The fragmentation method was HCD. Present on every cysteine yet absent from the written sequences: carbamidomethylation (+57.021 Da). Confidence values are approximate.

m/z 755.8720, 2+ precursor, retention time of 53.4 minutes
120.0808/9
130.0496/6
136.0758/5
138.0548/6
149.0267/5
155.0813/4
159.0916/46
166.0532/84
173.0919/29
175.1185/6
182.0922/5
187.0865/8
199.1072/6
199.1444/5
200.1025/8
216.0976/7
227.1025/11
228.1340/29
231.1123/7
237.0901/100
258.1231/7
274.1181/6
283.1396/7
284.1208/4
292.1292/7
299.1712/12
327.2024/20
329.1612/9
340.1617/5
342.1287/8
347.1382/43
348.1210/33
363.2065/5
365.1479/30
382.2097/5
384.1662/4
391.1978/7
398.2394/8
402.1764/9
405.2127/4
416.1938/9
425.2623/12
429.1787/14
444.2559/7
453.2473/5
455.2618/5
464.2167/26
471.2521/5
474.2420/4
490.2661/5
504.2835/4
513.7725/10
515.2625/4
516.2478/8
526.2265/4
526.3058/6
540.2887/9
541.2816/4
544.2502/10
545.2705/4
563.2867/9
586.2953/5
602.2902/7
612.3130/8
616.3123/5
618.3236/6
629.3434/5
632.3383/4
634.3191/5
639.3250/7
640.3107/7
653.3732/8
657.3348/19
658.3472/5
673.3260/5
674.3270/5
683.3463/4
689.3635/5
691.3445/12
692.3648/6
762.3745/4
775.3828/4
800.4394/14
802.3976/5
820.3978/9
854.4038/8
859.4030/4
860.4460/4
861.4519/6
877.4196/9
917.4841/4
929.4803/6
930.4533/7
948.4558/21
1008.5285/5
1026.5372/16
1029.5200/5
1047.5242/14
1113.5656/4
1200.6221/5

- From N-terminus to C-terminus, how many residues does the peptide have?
  The peptide is 14 residues long.

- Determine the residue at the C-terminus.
  M = methionine.

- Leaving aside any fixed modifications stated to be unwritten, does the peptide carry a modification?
  Yes, this peptide has oxidation on M14.

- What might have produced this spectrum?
  AAWSQLYGAVVQAM[Oxidation] [99%]

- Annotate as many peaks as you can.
  136.0758 (immonium Y), 159.0916 (immonium W), 166.0532 (y1), 173.0919 (y2-64), 199.1444 (int(VV)), 200.1025 (int(QA)), 216.0976 (int(SQ)), 228.1340 (int(VQ)), 237.0901 (y2), 258.1231 (int(AW)), 274.1181 (int(WS)), 292.1292 (int(YGA)), 299.1712 (int(VQA)), 327.2024 (int(VVQ)), 329.1612 (b3), 347.1382 (y3-18), 348.1210 (y3-17), 365.1479 (y3), 384.1662 (int(WSQ-18)), 391.1978 (int(YGAV)), 398.2394 (int(AVVQ)), 402.1764 (int(WSQ)), 405.2127 (int(QLY)), 416.1938 (b4), 464.2167 (y4), 515.2625 (int(WSQL)), 544.2502 (b5), 563.2867 (y5), 629.3434 (a6), 634.3191 (y6), 639.3250 (b6-18), 640.3107 (b6-17), 657.3348 (b6), 691.3445 (y7), 820.3978 (b7), 854.4038 (y8), 859.4030 (b8-18), 877.4196 (b8), 930.4533 (b9-18), 948.4558 (b9), 1029.5200 (b10-18), 1047.5242 (b10)